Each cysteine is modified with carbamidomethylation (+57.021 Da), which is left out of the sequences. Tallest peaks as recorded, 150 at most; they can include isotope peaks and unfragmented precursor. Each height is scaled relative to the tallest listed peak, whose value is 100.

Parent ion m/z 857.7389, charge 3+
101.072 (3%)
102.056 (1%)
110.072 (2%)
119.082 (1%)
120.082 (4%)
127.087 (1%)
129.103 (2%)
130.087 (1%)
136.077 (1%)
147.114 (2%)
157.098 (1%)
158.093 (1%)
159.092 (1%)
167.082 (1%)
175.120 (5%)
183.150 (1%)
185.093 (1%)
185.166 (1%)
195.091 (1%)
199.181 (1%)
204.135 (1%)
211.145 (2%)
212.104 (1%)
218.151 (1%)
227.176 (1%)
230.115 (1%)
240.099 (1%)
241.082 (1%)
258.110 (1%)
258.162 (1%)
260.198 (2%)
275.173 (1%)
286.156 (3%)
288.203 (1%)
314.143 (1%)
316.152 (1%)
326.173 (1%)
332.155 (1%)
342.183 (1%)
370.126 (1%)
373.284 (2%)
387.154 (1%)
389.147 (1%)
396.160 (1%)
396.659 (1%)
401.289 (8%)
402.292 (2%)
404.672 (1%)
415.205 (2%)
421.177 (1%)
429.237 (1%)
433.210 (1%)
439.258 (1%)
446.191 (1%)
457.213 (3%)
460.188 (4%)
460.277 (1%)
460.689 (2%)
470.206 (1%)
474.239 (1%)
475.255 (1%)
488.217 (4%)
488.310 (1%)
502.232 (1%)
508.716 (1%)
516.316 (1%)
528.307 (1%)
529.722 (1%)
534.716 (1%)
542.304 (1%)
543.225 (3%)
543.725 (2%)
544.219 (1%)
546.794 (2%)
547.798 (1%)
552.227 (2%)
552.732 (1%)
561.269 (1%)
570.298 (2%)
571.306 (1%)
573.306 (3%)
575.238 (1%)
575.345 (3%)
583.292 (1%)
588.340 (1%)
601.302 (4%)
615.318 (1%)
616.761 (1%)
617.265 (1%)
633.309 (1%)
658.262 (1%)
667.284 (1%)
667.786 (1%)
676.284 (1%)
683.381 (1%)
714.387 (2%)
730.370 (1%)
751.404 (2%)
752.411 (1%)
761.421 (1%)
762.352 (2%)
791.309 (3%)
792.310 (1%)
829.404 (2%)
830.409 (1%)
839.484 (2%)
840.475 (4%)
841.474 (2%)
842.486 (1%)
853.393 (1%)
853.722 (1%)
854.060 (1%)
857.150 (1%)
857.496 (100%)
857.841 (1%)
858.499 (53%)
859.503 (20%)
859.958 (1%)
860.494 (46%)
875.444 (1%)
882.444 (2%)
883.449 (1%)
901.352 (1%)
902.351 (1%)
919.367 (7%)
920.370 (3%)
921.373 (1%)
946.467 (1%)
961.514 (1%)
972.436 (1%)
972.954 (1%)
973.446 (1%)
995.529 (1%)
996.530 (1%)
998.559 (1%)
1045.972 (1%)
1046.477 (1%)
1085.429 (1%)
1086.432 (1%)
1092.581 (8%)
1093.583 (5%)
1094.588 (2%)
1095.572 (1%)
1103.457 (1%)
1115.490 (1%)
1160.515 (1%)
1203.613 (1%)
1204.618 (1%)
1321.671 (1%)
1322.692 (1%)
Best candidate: HGHNETDQPSFTQPLMYQEIAK (prob. 99%)
Elemental formula: C112H167N31O37S
Theoretical neutral mass: 2570.1860 Da
Matched intensity: 23%
Protein: 2-oxoglutarate dehydrogenase, mitochondrial (KGD1, A0A1D8PJ26)
Residues: 493-514
Protein's organism: Candida albicans
Order not shown by the fragments: H1-G2, H3-N4, T12-Q13, E19-I20
Peak labels:
147.114: y1 +K
218.151: y2 +A
460.277: y4 +EI
588.340: y5 +Q
751.404: y6 +Y
882.444: y7 +M
995.529: y8 +L
1092.581: y9 +P
546.794: y9++
1321.671: y11 +TQ
195.091: b2 +HG
446.191: b4 +HN
575.238: b5 +E
676.284: b6 +T
791.309: b7 +D
396.160: b7++
919.367: b8 +Q
460.188: b8++
508.716: b9++ +P
1103.457: b10 +S
552.227: b10++
129.103: y1-H2O
130.087: y1-NH3
286.156: y5-NH3++
433.210: y7-NH3++
1203.613: y10-NH3
314.143: b3-H2O
658.262: b6-H2O
387.154: b7-H2O++
901.352: b8-H2O
902.351: b8-NH3
1085.429: b10-H2O
543.225: b10-H2O++
616.761: b11-H2O++
667.284: b12-H2O++
342.183: internal PLM
421.177: internal YQE
474.239: internal FTQP
561.269: internal PSFTQ
633.309: internal PLMYQ
762.352: internal PLMYQE
101.072: Imm-Q
102.056: Imm-E
110.072: Imm-H
120.082: Imm-F
136.077: Imm-Y
396.659: b7++ isotope
460.689: b8++ isotope
543.725: b10-H2O++ isotope
552.732: b10++ isotope
617.265: b11-H2O++ isotope
667.786: b12-H2O++ isotope
752.411: y6 isotope
792.310: b7 isotope
883.449: y7 isotope
920.370: b8 isotope
921.373: b8 2nd isotope
996.530: y8 isotope
1086.432: b10-H2O isotope
1093.583: y9 isotope
1094.588: y9 2nd isotope
1204.618: y10-NH3 isotope

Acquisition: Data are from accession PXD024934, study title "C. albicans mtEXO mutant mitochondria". Material from Candida albicans was analysed. Conditions of this sample: material: isolated mitochondria; extract: FASP trypsin digest. For digestion, trypsin was used. Fragmentation was carried out by HCD, with LTQ Orbitrap Elite as the instrument.